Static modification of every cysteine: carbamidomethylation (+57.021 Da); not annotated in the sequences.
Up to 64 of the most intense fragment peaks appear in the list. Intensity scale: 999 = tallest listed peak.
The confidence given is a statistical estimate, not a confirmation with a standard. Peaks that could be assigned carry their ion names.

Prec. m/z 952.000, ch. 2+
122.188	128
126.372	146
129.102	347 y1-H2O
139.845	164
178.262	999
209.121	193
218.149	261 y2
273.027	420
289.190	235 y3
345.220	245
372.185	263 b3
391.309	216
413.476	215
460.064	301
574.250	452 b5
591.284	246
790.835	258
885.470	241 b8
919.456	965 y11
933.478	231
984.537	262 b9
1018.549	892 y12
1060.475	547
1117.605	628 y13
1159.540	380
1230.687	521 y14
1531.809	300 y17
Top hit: (ac)-SNKSDVIVVGGGISGMAAAK (highly likely)
Modified residues: acetylation on the N-terminus
Formula: C80H139N23O28S
Calculated mass: 1901.9881 Da
Matched intensity: 53%
Bonds covered: 8 of 19
Species: Mus musculus
Order not fixed by the main ion series: S1-K3, S4-D5, G10-A17, A19-K20

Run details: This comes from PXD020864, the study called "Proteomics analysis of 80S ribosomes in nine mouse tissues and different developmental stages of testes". Sample from Mus musculus. The sample: material: liver; time: adult; extract: 80S ribosome (monosome) proteins. The proteins were cleaved with trypsin. Spectra were recorded on Orbitrap Fusion Lumos using HCD fragmentation.